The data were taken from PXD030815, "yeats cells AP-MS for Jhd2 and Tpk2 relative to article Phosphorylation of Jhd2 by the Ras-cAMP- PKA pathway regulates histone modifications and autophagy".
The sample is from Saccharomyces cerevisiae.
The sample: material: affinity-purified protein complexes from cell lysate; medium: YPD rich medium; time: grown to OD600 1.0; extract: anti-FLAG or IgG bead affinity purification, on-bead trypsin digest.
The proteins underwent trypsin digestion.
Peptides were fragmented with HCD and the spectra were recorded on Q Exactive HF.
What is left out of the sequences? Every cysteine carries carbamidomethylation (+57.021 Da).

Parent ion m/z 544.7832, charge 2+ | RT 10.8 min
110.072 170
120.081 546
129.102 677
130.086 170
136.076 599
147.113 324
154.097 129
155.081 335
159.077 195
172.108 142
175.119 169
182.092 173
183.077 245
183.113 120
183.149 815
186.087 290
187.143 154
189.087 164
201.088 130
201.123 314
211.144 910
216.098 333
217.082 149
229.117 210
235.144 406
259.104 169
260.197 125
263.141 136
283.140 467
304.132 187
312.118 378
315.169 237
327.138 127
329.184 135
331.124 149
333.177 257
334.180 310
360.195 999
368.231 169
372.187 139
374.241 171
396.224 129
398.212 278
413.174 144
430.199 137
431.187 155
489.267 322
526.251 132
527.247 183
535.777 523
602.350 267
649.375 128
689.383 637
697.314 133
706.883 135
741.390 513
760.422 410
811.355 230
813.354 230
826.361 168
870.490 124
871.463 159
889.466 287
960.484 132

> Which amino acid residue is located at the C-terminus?
It is lysine (K).

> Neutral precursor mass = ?
1087.552 Da, the result of (m/z minus 1.00728) times 2.

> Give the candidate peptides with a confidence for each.
QAEASIDNLK (almost certain, 99%)

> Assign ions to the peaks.
129.102 (y1-H2O), 130.086 (y1-NH3), 147.113 (y1), 172.108 (a2), 182.092 (b2-H2O), 183.077 (b2-NH3), 260.197 (y2), 312.118 (b3-NH3), 374.241 (y3), 489.267 (y4), 535.777 (p-H2O²⁺), 602.350 (y5), 689.383 (y6), 697.314 (b7-H2O), 760.422 (y7), 811.355 (b8-H2O), 889.466 (y8)

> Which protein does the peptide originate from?
Protein ZEO1 (ZEO1, Q08245), residues 36 to 45.